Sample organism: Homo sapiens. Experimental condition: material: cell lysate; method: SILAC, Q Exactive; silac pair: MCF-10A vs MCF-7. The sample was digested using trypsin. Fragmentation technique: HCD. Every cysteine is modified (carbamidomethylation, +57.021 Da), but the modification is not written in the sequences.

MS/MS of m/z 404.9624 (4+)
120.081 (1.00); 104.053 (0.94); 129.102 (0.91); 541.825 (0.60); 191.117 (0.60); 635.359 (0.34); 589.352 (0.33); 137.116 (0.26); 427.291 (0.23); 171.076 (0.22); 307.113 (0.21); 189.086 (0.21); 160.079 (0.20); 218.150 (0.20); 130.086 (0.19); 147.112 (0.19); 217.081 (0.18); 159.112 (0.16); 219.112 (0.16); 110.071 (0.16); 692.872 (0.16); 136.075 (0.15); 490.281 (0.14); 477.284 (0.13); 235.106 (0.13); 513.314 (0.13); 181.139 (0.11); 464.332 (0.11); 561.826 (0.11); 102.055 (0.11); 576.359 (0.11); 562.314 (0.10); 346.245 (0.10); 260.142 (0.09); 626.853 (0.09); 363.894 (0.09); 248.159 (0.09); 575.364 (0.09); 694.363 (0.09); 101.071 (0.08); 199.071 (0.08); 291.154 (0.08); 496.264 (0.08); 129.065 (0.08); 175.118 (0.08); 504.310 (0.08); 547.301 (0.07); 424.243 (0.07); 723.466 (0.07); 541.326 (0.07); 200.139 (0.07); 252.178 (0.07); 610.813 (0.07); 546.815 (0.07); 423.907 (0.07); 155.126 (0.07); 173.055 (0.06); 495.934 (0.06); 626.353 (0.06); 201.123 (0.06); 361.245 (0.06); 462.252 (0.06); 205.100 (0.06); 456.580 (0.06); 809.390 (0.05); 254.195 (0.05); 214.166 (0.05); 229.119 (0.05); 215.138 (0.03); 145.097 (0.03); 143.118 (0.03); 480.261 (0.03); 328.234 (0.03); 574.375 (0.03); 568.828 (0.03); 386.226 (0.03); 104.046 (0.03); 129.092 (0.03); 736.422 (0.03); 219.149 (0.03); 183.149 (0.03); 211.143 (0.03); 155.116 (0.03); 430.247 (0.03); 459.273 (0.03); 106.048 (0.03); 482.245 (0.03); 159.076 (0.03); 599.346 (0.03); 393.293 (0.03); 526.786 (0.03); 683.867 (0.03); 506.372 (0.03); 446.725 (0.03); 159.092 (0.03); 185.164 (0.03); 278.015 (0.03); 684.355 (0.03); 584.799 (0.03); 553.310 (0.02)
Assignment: MTDFDRFKVMKAK
P(correct): 0.99
Not ruled out: none close
Molecular formula: C72H117N19O19S2
Explained intensity: 44%
Organism: Homo sapiens
Observed mass: 1615.820 Da
Stretches of unproven order: R6-K8
Annotation:
  120.081 imm(F)
  104.053 imm(M)
  129.102 y1-H2O
  635.359 y10++
  218.150 y2
  130.086 y1-NH3
  147.112 y1
  692.872 y11++
  477.284 y4
  561.826 y9++
  576.359 y5
  346.245 y3
  626.853 y10-NH3++
  496.264 y12+++ 13C
  504.310 y8++
  547.301 internal DRFK
  424.243 y10+++ 13C
  200.139 y2-H2O
  423.907 y10+++
  495.934 y12+++
  626.353 y10-H2O++
  201.123 y2-NH3
  462.252 y11+++
  205.100 a2
  328.234 y3-H2O
  430.247 internal VMKA
  459.273 y4-H2O
  683.867 y11-H2O++
  684.355 y11-NH3++
  553.310 y9-NH3++